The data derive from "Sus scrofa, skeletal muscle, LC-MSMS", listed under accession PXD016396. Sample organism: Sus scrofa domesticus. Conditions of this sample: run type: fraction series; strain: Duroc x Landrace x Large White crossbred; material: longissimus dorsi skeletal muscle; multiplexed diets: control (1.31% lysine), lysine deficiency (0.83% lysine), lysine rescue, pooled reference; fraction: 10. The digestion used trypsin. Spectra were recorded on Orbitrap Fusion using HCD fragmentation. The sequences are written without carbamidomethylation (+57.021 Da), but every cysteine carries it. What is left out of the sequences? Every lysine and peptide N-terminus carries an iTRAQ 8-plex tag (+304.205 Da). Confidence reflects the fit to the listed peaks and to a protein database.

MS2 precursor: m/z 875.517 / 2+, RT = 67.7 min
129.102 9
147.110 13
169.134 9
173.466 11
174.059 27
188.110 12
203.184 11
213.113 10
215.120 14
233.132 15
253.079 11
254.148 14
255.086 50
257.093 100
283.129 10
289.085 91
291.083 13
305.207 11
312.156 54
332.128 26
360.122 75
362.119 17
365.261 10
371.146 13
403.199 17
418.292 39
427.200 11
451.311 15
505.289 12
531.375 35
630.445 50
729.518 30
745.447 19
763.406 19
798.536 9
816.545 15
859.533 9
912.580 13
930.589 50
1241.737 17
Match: LLVVSNPVDILTY, 75% / IIVVSNPVDILTY, 20%
These differ only by I and L, which have the same mass.
Annotation (best match): 283.129 [y2 +TY], 418.292 [b1 +L], 531.375 [b2 +L], 630.445 [b3 +V], 729.518 [b4 +V], 816.545 [b5 +S], 930.589 [b6 +N], 1241.737 [b9 +PVD], 798.536 [b5-H2O], 912.580 [b6-H2O], 312.156 [int PVD]